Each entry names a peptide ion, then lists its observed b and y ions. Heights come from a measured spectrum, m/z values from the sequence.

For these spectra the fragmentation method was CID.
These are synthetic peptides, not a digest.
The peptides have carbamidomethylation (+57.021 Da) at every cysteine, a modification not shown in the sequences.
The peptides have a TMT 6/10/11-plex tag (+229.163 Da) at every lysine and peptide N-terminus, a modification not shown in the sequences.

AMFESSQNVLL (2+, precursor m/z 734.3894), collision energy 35
708.359 25 b4+
1223.593 100 b9+

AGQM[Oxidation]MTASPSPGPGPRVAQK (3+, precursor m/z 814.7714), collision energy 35
301.207 18 b1+
358.229 16 b2+
376.276 20 y1+
464.301 7 y6++
486.287 47 b3+
504.334 13 y2+
541.338 24 y8++
569.848 16 y9++
575.371 27 y3+
618.375 73 y10++
633.323 7 b4+
661.891 9 y11++
674.440 24 y4+
710.417 100 y12++
753.933 67 y13++
764.363 100 b5+
789.452 64 y14++
830.541 4 y5+
839.976 78 y15++
865.411 11 b6+
884.937 4 b16++
905.496 24 y16++
927.594 4 y6+
934.471 7 b17++
936.448 20 b7+
969.990 4 b18++
979.013 27 y17++
984.615 2 y7+
1023.480 38 b8+
1034.019 16 b19++
1043.043 24 y18++
1071.553 49 y19++
1081.668 11 y8+
1138.689 7 y9+
1207.565 18 b10+
1235.742 16 y10+
1322.774 4 y11+
1361.639 4 b12+
1419.827 20 y12+
1506.859 4 y13+

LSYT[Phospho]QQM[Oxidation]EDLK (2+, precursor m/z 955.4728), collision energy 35
343.254 16 b1+
376.276 28 y1+
430.286 13 b2+
489.360 100 y2+
504.765 1 y6++
593.350 17 b3+
604.387 22 y3+
659.302 1 y8++
733.429 12 y4+
740.833 1 y9++
774.364 9 b4+
784.349 3 y10++
880.465 21 y5+
902.422 11 b5+
1008.523 13 y6+
1030.481 10 b6+
1136.582 43 y7+
1177.516 6 b7+
1306.559 10 b8+
1317.596 5 y8+
1421.586 35 b9+
1480.659 3 y9+
1534.670 7 b10+
1567.691 7 y10+

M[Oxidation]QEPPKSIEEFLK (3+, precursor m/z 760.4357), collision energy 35
376.276 17 y1+
634.307 33 b3+
636.428 33 y3+
693.397 17 b8++
822.439 17 b10++
823.500 100 y10++
952.051 17 y12++